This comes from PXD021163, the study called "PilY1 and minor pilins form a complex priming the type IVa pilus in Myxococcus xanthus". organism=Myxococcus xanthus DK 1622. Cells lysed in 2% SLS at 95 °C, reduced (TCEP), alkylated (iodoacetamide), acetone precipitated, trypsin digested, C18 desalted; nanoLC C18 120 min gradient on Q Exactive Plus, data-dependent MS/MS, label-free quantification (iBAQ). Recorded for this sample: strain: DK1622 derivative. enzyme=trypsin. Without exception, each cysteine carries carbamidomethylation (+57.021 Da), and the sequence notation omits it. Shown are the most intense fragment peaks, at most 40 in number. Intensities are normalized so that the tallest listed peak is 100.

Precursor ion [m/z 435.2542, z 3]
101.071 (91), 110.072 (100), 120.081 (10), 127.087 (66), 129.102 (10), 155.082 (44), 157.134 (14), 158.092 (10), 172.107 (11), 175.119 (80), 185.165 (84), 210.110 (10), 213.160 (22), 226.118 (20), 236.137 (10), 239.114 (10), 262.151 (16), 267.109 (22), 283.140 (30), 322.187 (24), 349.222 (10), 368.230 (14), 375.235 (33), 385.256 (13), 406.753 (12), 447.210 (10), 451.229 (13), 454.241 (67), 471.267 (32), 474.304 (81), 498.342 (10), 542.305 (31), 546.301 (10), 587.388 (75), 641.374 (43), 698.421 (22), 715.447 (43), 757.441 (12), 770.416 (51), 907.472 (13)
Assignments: 175.119 [y1 +R], 471.267 [y4 +PQA], 236.137 [y4^2], 542.305 [y5 +A], 641.374 [y6 +V], 770.416 [y7 +E], 907.472 [y8 +H], 454.241 [y8^2], 546.301 [y10^2 +AI], 213.160 [b2 +LV], 158.092 [y1-17], 185.165 [a2], 226.118 [int PQ], 239.114 [int HE-28], 267.109 [int HE], 322.187 [int AIH], 451.229 [int AIHE], 101.071 [Q immonium], 110.072 [H immonium]
Candidate peptides:
  LVAIHEVAPQAR [99%]
Modified residues: none
Chemical formula: C58H98N18O16
Monoisotopic mass: 1302.7408 Da
Mass error: -0.0 ppm
Organism: Myxococcus xanthus